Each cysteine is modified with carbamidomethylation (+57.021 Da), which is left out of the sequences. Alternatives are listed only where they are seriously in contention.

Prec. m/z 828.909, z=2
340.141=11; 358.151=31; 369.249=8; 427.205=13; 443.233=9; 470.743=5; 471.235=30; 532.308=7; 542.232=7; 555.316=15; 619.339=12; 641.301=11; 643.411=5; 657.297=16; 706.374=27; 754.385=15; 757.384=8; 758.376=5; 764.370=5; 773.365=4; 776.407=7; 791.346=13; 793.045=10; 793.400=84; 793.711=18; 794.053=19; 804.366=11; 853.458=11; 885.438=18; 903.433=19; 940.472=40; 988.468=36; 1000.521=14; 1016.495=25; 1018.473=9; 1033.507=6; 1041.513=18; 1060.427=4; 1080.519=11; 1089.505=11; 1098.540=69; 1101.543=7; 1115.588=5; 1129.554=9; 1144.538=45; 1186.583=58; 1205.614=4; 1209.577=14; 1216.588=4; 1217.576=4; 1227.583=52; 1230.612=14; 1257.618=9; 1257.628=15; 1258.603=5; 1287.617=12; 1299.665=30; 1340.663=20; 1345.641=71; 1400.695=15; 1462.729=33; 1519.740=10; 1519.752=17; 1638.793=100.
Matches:
  HGYIGEFVIVDDHR (0.99)
Mods: none
Molecular formula: C75H109N21O22
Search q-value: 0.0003
Protein match: 40S ribosomal protein S15a (NEMVEDRAFT_v1g159589, A7RJV0)
Taxon: Nematostella vectensis
Peak assignments: 340.141 b3-H2O, 358.151 b3, 427.205 y3, 471.235 b4, 542.232 y4, 641.301 y5, 657.297 b6, 754.385 y6, 804.366 b7, 853.458 y7, 903.433 b8, 1000.521 y8, 1115.588 b10, 1129.554 y9, 1186.583 y10, 1230.612 b11, 1299.665 y11, 1345.641 b12, 1462.729 y12, 1519.752 y13

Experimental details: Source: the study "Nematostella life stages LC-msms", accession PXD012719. Source species: Nematostella vectensis. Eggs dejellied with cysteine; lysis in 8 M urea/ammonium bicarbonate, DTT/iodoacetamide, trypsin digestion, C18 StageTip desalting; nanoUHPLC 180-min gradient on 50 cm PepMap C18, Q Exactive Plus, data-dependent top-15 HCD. Protein digestion was performed with trypsin. Note that fragments of known charge are reported as if singly charged.